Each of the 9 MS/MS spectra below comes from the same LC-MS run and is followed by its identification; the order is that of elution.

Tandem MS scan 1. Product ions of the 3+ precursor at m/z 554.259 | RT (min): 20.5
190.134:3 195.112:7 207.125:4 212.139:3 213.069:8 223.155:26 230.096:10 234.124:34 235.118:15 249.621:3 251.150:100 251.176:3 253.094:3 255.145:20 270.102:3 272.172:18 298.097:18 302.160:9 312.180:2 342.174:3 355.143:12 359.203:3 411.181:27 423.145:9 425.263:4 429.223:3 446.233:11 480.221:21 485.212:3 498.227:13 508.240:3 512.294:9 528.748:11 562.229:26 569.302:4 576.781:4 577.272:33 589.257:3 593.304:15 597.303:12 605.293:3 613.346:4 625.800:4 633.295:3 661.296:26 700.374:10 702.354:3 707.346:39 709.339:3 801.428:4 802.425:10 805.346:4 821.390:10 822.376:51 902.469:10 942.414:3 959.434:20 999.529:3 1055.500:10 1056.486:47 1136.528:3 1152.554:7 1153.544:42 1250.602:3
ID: LHC(+57.02)PPPHN(+0.98)NFSSPR (confidence 98%)
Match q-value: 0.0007
Source protein: Flagellum targeting protein kharon1 (LMXM_36_5850, E9AU20)
Assignments: PP internal (195.112), PH-28 internal (207.125), a2 (223.155), PH internal (235.118), b2 (251.150), HN(+0.98) internal (253.094), y2-17 (255.145), HC(+57.02)-28 internal (270.102), y2 (272.172), HC(+57.02) internal (298.097), y3-17 (342.174), C(+57.02)PP internal (355.143), y3 (359.203), b3 (411.181), PPPH internal (429.223), y4 (446.233), y8^2 (480.221), b4 (508.240), y9^2 (528.748), y10^2 (577.272), y5 (593.304), b5 (605.293), y11^2 (625.800), y6 (707.346), y7-17 (805.346), b7-18 (821.390), y7 (822.376), y8-17 (942.414), y8 (959.434), y9 (1056.486), y10-17 (1136.528), y10 (1153.544), y11 (1250.602)

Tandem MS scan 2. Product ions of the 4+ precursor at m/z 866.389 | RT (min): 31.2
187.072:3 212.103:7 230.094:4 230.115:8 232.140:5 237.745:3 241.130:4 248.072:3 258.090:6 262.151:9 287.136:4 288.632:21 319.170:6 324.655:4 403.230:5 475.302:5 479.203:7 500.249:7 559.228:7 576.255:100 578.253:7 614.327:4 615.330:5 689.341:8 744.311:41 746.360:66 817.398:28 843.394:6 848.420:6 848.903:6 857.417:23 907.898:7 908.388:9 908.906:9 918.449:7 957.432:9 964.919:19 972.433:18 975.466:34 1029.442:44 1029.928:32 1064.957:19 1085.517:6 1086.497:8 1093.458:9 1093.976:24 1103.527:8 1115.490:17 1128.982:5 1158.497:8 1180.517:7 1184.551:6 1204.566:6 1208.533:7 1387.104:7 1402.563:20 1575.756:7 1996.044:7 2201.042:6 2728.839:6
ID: LRDDEDVEGEEDGRGAANEAGATGAGTAGIPC(+57.02)SGR isolated at M+2 (confidence 99%)
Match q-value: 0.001
Source protein: 1-phosphatidylinositol 4-kinase (LMXM_08_29_1450, E9ALS8)
Assignments: EG internal (187.072), GAT-18 internal (212.103), PC(+57.02)-28 internal (230.094), GAT internal (230.115), y2 (232.140), C(+57.02)S internal (248.072), PC(+57.02) internal (258.090), GATG internal (287.136), y5^2 (288.632), y3 (319.170), y4 (479.203), b4 (500.249), y5-17 (559.228), y5 (576.255), y6 (689.341), b6 (744.311), y7 (746.360), y8 (817.398), b7 (843.394), b17^2 (907.898), y9 (918.449), b18^2 (964.919), b8 (972.433), y10 (975.466), b9 (1029.442), b20^2 (1064.957), y12-18 (1085.517), y12-17 (1086.497), b21^2 (1093.458), y12 (1103.527), b22^2 (1128.982), b10 (1158.497), y13 (1204.566), b12 (1402.563)

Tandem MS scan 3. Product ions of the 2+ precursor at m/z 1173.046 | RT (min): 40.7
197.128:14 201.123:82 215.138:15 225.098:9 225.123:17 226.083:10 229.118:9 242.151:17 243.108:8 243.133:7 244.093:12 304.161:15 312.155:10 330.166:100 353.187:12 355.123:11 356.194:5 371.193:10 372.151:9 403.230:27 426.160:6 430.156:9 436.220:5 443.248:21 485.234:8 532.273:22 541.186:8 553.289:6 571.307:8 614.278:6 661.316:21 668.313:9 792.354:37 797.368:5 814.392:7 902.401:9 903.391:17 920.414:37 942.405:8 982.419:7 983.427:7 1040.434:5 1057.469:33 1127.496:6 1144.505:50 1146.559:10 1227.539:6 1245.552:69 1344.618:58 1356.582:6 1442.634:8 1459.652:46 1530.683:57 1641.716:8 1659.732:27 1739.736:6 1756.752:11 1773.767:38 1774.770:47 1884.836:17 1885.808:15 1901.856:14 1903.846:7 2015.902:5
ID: TVELQNEADVTSHQMEEVER isolated at M+1 (confidence 99%)
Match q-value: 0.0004
Source protein: Uncharacterized protein (LMXM_23_0080, E9AW08)
Assignments: b2 (201.123), EL-28 internal (215.138), SH internal (225.098), EL-18 internal (225.123), NE-18 internal (226.083), VE internal (229.118), LQ internal (242.151), QN internal (243.108), EL internal (243.133), NE internal (244.093), y2 (304.161), b3-18 (312.155), b3 (330.166), LQN internal (356.194), ELQ internal (371.193), QNE internal (372.151), y3 (403.230), NEAD internal (430.156), b4 (443.248), ELQN internal (485.234), y4 (532.273), b5 (571.307), y10-18^2 (614.278), y5 (661.316), y6 (792.354), b7-17 (797.368), b7 (814.392), y7-18 (902.401), y7-17 (903.391), y7 (920.414), y16-18^2 (942.405), b9-17 (983.427), y8 (1057.469), y9 (1144.505), y10-18 (1227.539), y10 (1245.552), y11 (1344.618), y12-17 (1442.634), y12 (1459.652), y13 (1530.683), y14-18 (1641.716), y14 (1659.732), y15-17 (1756.752), y15 (1773.767), y15 13C (1774.770)

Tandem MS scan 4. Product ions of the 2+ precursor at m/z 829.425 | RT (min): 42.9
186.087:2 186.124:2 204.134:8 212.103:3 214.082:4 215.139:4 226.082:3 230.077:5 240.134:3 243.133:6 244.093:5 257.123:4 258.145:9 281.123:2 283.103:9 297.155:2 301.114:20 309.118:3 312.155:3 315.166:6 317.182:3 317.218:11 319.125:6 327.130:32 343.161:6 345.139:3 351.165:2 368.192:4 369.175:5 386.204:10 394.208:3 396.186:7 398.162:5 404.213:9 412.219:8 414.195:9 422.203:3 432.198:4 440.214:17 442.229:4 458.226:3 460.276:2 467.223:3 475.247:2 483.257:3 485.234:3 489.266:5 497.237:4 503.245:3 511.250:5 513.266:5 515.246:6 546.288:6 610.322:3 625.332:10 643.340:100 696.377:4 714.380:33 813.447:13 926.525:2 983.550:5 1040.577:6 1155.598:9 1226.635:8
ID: SSSGLAN(+0.98)GGIVAPGGDIGK (confidence 90%)
Source protein: Uncharacterized protein (LMXM_22_0730, E9AVQ7)
Assignments: y2-18 (186.124), y2 (204.134), PGG internal (212.103), N(+0.98)GG internal (230.077), SGL-18 internal (240.134), b3-18 (244.093), SGL internal (258.145), b4-18 (301.114), y3 (317.218), b4 (319.125), PGGD internal (327.130), N(+0.98)GGI internal (343.161), b5-18 (414.195), PGGDI internal (440.214), a6 (475.247), b6-18 (485.234), y5 (489.266), PGGDIG internal (497.237), b6 (503.245), y6 (546.288), y7-18 (625.332), y7 (643.340), y8 (714.380), y9 (813.447), y10 (926.525), y11 (983.550), y12 (1040.577), y13 (1155.598), y14 (1226.635)

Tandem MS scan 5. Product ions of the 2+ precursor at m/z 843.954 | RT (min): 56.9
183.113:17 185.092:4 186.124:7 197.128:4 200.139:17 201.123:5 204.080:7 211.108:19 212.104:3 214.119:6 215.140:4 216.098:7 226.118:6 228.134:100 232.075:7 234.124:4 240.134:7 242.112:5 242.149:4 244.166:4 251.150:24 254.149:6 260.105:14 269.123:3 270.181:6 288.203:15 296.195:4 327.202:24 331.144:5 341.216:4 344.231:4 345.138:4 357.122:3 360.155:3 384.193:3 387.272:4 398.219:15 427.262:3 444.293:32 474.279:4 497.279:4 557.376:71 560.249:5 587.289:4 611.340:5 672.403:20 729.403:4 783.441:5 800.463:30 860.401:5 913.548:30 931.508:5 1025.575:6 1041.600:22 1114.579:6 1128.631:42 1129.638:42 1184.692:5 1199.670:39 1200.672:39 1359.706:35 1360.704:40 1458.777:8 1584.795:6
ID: LNVC(+57.02)ASQIQDIGVLR isolated at M+1 (confidence 99%)
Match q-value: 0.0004
Source protein: U2A'/phosphoprotein 32 family A C-terminal domain-containing protein (LMXM_34_3310, E9B6L0)
Assignments: NV-28 internal (186.124), a2 (200.139), C(+57.02)A-28 internal (204.080), b2-17 (211.108), NV internal (214.119), SQ internal (216.098), b2 (228.134), C(+57.02)A internal (232.075), QI internal (242.149), VC(+57.02) internal (260.105), IGV internal (270.181), y2 (288.203), b3 (327.202), VC(+57.02)A internal (331.144), y3 (387.272), y4-17 (427.262), y4 (444.293), y5 (557.376), y6 (672.403), y7-17 (783.441), y7 (800.463), y8 (913.548), y9 (1041.600), y10 (1128.631), y10 13C (1129.638), y11 (1199.670), y11 13C (1200.672), y12 (1359.706), y12 13C (1360.704), y13 (1458.777)

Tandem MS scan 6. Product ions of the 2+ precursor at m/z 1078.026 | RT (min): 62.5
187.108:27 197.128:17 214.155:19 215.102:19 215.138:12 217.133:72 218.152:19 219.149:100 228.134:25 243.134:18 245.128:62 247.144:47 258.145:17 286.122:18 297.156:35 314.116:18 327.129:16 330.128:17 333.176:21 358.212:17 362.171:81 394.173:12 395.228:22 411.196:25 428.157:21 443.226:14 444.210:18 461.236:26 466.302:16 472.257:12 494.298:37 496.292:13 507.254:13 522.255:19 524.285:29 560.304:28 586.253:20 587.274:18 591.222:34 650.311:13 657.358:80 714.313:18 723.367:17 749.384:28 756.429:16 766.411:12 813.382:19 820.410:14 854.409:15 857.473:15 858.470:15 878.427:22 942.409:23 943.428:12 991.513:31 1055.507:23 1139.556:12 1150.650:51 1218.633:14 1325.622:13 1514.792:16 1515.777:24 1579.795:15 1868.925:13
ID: FVDVDPAQNIIEVQM(+15.99)YEK isolated at M+1 (confidence 85%)
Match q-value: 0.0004
Source protein: C2 domain-containing protein (LMXM_14_1440, E9APZ2)
Assignments: a2 (219.149), b2 (247.144), y2-18 (258.145), PAQ internal (297.156), DVD internal (330.128), b3 (362.171), PAQN internal (411.196), b4-18 (443.226), b4 (461.236), y4-64 (522.255), PAQNI internal (524.285), y4 (586.253), y5-64 (650.311), y5 (714.313), y6-64 (749.384), y6 (813.382), b8-18 (854.409), y7-64 (878.427), y8-64 (991.513), y8 (1055.507), y10-64 (1218.633), y13-64 (1514.792)

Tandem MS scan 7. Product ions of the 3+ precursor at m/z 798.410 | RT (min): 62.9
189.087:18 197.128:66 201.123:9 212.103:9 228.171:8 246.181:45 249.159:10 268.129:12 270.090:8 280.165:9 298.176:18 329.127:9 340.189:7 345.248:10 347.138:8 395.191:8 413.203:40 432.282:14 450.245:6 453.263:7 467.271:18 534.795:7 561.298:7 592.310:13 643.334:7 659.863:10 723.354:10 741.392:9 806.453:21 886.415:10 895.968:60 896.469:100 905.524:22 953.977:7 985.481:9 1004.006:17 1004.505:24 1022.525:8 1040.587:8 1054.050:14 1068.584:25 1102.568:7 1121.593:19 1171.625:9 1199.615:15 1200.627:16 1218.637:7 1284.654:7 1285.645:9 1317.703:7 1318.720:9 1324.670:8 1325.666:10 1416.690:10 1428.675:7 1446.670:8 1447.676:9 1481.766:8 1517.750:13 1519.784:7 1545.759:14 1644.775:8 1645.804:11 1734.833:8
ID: STPVTDPNVRPLEVYMC(+57.02)SVVK isolated at M+2 (confidence 85%); or STPVTDPN(+0.98)VRPLEVYMC(+57.02)SVVK isolated at M+1 (confidence 15%)
Deamidation and a 13C precursor both add about 1 Da.
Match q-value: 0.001
Source protein: Small GTP-binding protein (LMXM_05_0030, E9AKA7)
Assignments (first sequence): b2 (189.087), y2-18 (228.171), y2 (246.181), b3-18 (268.129), TPV-18 internal (280.165), TPV internal (298.176), C(+57.02)SV-18 internal (329.127), PLE internal (340.189), y3 (345.248), C(+57.02)SV internal (347.138), PVTD internal (413.203), y4 (432.282), PNVR internal (467.271), y5 (592.310), y6 (723.354), y7 (886.415), y15^2 (895.968), y15^2 13C (896.469), y8 (985.481), y17^2 (1004.006), y17^2 13C (1004.505), y11 (1324.670), y11 13C (1325.666)

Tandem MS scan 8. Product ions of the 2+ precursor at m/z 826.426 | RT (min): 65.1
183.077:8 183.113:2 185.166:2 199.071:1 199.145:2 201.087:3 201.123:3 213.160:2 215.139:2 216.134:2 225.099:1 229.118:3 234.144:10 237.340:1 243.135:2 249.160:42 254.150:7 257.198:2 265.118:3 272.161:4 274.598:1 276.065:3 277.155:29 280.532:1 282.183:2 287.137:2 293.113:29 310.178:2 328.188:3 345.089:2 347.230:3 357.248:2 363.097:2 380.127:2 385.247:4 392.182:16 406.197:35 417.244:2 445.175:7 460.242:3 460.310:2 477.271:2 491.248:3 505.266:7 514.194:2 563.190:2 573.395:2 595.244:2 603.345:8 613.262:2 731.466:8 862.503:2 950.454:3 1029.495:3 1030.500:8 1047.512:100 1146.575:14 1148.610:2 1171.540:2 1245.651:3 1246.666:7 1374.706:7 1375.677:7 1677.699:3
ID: IYEVVPSMESVLER isolated at M+1 (confidence 99%)
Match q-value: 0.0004
Source protein: Dynein heavy chain, cytoplasmic (LMXM_25_0980, E9AXH6)
Assignments: VL-28 internal (185.166), VV internal (199.145), EV-28 internal (201.123), VL internal (213.160), LE-28 internal (215.139), EV internal (229.118), LE internal (243.135), a2 (249.160), YE-28 internal (265.118), b2 (277.155), y2-17 (287.137), YE internal (293.113), EVV-18 internal (310.178), EVV internal (328.188), YEV internal (392.182), b3 (406.197), y3 (417.244), PSME internal (445.175), a4 (477.271), YEVV internal (491.248), b4 (505.266), y5 (603.345), y8 (950.454), y9-18 (1029.495), b9-18 (1030.500), y9 (1047.512), y10 (1146.575), y11 (1245.651), y12 (1374.706)

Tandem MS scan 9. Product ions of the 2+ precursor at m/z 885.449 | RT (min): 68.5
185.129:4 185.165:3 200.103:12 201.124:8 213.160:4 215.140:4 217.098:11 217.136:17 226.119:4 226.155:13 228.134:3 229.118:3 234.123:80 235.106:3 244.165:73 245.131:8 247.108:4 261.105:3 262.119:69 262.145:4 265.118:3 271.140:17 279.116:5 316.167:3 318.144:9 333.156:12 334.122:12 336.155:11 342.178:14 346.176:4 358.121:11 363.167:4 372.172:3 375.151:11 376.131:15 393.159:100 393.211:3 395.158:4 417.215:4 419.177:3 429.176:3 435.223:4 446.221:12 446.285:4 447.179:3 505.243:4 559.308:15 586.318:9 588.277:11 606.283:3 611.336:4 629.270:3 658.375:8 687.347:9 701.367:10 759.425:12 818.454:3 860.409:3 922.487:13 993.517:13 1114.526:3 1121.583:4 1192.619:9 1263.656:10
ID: NFMIAAQAYTVLSDPK isolated at M+1 (confidence 99%)
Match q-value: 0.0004
Source protein: Heat shock protein-like protein (LMXM_31_1940, E9B2X2)
Assignments: IA internal (185.129), VL-28 internal (185.165), AQ internal (200.103), TV internal (201.124), VL internal (213.160), MI-28 internal (217.136), y2-18 (226.155), a2 (234.123), AY internal (235.106), y2 (244.165), MI internal (245.131), YT-18 internal (247.108), b2 (262.119), YT internal (265.118), AAQ internal (271.140), FM internal (279.116), MIA internal (316.167), AYT-18 internal (318.144), AYT internal (336.155), AAQA internal (342.178), QAY internal (363.167), b3-18 (375.151), b3-17 (376.131), b3 (393.159), AYTV internal (435.223), y4 (446.221), y5 (559.308), y6 (658.375), y7 (759.425), y8 (922.487), y9 (993.517), y10 (1121.583), y11 (1192.619), y12 (1263.656)

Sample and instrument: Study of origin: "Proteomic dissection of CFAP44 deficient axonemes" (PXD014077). The material is from Leishmania mexicana MHOM/GT/2001/U1103. The study asks how loss of the axonemal protein CFAP44 changes the protein composition of the Leishmania mexicana flagellar axoneme. Flagellar skeletons were purified from CFAP44 knockout promastigotes and the parental Cas9 T7 line and compared by label-free quantitative proteomics. The sample: strain: MHOM/GT/2001/U1103 Cas9 T7; material: flagellar skeletons (axonemes) of promastigotes; genotype: parental (Cas9 T7); extract: detergent- and salt-insoluble flagellar skeleton fraction. The protease used was trypsin. Recorded with HCD fragmentation (instrument: Q Exactive).